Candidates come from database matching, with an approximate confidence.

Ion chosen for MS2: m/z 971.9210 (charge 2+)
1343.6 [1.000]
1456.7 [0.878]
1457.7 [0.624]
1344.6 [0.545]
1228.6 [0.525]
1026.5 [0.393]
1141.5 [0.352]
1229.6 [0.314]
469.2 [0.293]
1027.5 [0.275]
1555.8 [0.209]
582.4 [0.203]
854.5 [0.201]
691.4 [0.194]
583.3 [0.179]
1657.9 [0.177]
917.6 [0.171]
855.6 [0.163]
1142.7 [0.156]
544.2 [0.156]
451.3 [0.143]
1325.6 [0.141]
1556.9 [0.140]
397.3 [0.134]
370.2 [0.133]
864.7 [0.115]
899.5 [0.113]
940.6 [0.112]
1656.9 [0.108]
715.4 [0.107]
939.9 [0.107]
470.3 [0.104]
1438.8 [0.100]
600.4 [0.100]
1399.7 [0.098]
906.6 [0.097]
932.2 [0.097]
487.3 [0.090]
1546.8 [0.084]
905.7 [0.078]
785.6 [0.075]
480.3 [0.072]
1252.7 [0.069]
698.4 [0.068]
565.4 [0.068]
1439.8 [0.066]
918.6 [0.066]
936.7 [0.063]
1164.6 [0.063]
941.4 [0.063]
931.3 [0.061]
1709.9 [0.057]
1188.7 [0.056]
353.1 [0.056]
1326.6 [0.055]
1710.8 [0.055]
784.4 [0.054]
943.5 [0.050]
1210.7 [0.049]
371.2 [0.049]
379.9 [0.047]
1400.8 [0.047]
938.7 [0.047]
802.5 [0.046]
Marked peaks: b4-18 (370.2); y3 (397.3); b5-18 (469.2); b5 (487.3); y4 (544.2); b6-18 (582.4); b6 (600.4); y5 (691.4); b7-17 (698.4); b7 (715.4); b8-18 (784.4); b8 (802.5); y6 (854.5); y15(2+) (864.7); b9-18 (899.5); b9 (917.6); b9+i (918.6); y8 (1026.5); y8+i (1027.5); y9 (1141.5); y9+i (1142.7); y10-18 (1210.7); y10 (1228.6); y10+i (1229.6); b12 (1252.7); y11-18 (1325.6); y11 (1343.6); y11+i (1344.6); b13 (1399.7); b13+i (1400.8); y12 (1456.7); y12+i (1457.7); b14 (1546.8); y13 (1555.8); y13+i (1556.9); y14 (1656.9)
First choice: NTATVLDSDGS[Formyl]YFM[Oxidation]YSK, 0.75
Neutral mass: 1941.827 Da

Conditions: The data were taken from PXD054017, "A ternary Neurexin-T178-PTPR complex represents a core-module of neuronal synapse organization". The study's record names Mus musculus and Rattus norvegicus. The sample: material: brain membrane fraction; genotype: HA-CBLN1 knock-in; treatment: affinity purification with anti-HA-CBLN1; method: Orbitrap Elite, CID top10. Proteins were subjected to digestion with trypsin. Fragment masses are of low resolution, good to about 0.5 m/z.